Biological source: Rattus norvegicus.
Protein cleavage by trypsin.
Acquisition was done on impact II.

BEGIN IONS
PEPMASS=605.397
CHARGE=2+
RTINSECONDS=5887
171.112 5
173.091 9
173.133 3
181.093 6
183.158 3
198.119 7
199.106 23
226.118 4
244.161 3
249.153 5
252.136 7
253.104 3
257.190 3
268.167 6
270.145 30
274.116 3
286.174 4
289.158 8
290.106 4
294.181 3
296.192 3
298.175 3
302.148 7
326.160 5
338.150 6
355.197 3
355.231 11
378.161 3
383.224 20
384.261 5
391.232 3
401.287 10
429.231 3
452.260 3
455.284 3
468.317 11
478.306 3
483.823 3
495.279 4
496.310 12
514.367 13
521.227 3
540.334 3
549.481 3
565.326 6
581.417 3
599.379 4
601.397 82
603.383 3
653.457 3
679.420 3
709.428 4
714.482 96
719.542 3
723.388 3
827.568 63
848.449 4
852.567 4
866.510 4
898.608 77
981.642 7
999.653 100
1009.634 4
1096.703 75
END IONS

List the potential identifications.
IPTALLSLLLR [99%]

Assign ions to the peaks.
int. PT-CO = 171.112, int. TA = 173.091, int. PT = 199.106, int. TAL-H2O = 268.167, int. PTA = 270.145, int. TAL = 286.174, b(3)-H2O = 294.181, a(4) = 355.231, b(4) = 383.224, y(3)-NH3 = 384.261, y(3) = 401.287, a(5) = 468.317, b(5)-H2O = 478.306, b(5) = 496.310, y(4) = 514.367, y(10)-NH3 2+ = 540.334, y(5) = 601.397, y(6) = 714.482, y(7) = 827.568, y(8) = 898.608, y(9)-H2O = 981.642, y(9) = 999.653, y(10) = 1096.703